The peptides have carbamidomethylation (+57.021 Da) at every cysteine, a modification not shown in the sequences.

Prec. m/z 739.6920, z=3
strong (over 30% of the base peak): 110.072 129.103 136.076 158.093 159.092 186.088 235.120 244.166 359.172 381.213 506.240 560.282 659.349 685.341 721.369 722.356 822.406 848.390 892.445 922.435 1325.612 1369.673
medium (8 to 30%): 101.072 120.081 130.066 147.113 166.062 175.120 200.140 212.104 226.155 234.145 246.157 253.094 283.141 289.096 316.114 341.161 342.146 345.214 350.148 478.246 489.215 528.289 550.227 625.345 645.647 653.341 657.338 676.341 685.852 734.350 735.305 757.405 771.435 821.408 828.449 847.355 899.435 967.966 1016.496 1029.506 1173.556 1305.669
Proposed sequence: NAPHDEAIPVSGHAITM(ox)DTPK (confidence 99%)
Chemical formula: C94H149N27O33S; Monoisotopic mass: 2216.0532 Da; Cleavages seen: 12 of 20; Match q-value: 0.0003; Protein: Intraflagellar transport complex B protein 46 C terminal (Tb06.5F5.860, Q583M4); Location: 138-158
Matched peaks:
imm. H	110.072
y(1)-H2O+	129.103
y(1)+	147.113
a(2)+	158.093
b(2)+	186.088
y(2)-H2O+	226.155
y(2)+	244.166
b(3)+	283.141
internal DEA	316.114
y(3)+	345.214
internal PHD	350.148
internal PHDEA	550.227
y(18)+++	645.647
y(13)-CH4SO++	653.341
y(13)-H2O++	676.341
y(13)++	685.341
b(7)+	735.305
y(7)-CH4SO+	757.405
y(7)+	821.408
y(8)-CH4SO+	828.449
b(8)+	848.390
y(8)+	892.445
y(17)++	899.435
y(18)++	967.966
y(19)++	1016.496
y(9)+	1029.506
y(11)+	1173.556
b(13)+	1325.612
y(13)+	1369.673

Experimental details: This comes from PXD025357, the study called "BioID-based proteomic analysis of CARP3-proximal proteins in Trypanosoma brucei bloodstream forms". Sample: Trypanosoma brucei. Sample details: material: cells; time: bloodstream form. The proteins had been digested by trypsin. Spectra were acquired on Q Exactive. The peak lists were processed by MaxQuant, which moves fragments of known charge to their 1+ m/z.